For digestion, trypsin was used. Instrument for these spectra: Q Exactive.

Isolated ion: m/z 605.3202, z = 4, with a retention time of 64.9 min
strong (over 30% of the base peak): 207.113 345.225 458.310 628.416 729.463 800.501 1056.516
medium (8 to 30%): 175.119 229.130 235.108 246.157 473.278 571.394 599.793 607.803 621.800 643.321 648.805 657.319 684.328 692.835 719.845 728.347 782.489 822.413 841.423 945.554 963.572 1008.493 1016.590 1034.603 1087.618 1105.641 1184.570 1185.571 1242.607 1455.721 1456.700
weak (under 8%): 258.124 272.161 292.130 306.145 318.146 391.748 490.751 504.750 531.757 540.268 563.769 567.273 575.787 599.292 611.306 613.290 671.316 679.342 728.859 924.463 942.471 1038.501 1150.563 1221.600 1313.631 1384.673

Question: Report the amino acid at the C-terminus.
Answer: Arginine, R.

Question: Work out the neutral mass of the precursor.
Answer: Multiplying (m/z − 1.00728) by 4 gives a neutral mass of 2417.252 Da.

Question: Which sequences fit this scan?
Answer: AYGIEHGLTNWAAAYATGLLVAR
Confidence: 99%

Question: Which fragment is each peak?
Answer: 628.42 [y6], 729.46 [y7], 458.31 [y4], 207.11 [a2], 345.23 [y3], 800.50 [y8], 1056.52 [b10], 963.57 [y9], 571.39 [y5], 235.11 [b2], 175.12 [y1], 782.49 [y8-H2O], 621.80 [b11^2+], 246.16 [y2], 945.55 [y9-H2O], 692.84 [b13^2+], 1105.64 [y11], 657.32 [b12^2+], 684.33 [b13-NH3^2+], 1034.60 [y10], 841.42 [b8], 648.81 [b12-NH3^2+], 473.28 [y9-H2O^2+], 1016.59 [y10-H2O], 643.32 [a6], 229.13 [y2-NH3], 719.85 [b14-NH3^2+], 306.15 [internal AAY], 1384.67 [b13], 272.16 [internal GLT], 942.47 [b9], 391.75 [y8-H2O^2+], 1038.50 [b10-H2O], 613.29 [b11-NH3^2+], 292.13 [b3], 924.46 [b9-H2O], 671.32 [b6], 1313.63 [b12], 258.12 [internal WA]

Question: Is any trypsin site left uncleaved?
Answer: No missed cleavages.

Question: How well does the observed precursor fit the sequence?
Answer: m/z calculated: 605.3196. Resulting error: +1.0 ppm.

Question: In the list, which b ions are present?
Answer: b2, b3, b6, b8, b9, b10, b11, b12 and b13.